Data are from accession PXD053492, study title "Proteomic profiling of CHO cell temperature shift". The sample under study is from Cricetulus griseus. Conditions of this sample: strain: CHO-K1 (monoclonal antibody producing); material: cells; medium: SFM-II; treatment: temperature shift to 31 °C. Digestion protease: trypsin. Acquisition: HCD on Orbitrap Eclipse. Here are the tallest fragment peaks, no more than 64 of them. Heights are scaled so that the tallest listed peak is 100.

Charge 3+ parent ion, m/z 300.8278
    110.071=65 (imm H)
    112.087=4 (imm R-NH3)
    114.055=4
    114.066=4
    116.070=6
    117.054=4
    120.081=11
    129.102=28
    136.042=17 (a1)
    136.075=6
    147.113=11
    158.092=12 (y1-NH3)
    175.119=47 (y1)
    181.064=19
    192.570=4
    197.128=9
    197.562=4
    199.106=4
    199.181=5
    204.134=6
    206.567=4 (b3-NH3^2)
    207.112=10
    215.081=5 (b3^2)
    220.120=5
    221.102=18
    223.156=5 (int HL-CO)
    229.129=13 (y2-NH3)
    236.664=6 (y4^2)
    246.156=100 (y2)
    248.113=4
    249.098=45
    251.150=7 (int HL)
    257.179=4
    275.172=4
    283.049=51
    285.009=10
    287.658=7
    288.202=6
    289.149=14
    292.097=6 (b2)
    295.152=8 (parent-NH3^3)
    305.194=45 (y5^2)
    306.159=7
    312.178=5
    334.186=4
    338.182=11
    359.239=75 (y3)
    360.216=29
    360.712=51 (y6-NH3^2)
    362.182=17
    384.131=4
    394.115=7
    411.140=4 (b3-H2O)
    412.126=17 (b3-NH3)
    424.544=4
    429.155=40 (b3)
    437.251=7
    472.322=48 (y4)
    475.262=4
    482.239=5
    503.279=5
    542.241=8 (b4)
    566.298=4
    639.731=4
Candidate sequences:
- M(+31.99)QHLIAR | 0.90
Mods: dioxidation on M1; Monoisotopic mass: 899.4647 Da; Mass error: -3.5 ppm; Matched intensity: 58%; Backbone bonds with an ion: 5 of 6; Precursor neutral mass: 899.462 Da; Order taken from the database: M1-Q2